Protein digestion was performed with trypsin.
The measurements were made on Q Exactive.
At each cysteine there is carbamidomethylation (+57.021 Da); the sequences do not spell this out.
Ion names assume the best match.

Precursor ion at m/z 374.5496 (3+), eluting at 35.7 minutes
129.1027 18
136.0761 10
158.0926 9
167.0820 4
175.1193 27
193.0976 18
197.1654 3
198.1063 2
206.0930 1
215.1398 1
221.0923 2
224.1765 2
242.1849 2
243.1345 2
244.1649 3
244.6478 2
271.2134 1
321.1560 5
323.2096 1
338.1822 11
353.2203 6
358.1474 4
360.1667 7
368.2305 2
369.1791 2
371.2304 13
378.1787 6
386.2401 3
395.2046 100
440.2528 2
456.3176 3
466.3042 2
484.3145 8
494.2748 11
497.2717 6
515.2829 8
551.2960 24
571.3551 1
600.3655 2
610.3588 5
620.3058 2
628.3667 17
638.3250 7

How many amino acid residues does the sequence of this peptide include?
Number of residues: 10.

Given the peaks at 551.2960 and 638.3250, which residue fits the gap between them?
Spacing 87.0290 -> serine (S), residue mass 87.0320.

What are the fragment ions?
136.0761 (imm. Y), 158.0926 (y1-NH3+), 175.1193 (y1+), 193.0976 (int GY-CO), 198.1063 (y3++), 215.1398 (int LE-CO), 221.0923 (int GY), 224.1765 (b2-H2O+), 242.1849 (b2+), 243.1345 (int LE), 321.1560 (y2-NH3+), 338.1822 (y2+), 353.2203 (b3-H2O+), 371.2304 (b3+), 378.1787 (y3-NH3+), 395.2046 (y3+), 456.3176 (a4+), 466.3042 (b4-H2O+), 484.3145 (b4+), 494.2748 (y4+), 497.2717 (y9++), 551.2960 (y5+), 571.3551 (b5+), 610.3588 (b6-H2O+), 628.3667 (b6+), 638.3250 (y6+)

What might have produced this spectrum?
KLEISGVGYR
Reliability: firm

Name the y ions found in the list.
y1, y2, y3, y4, y5, y6 and y9.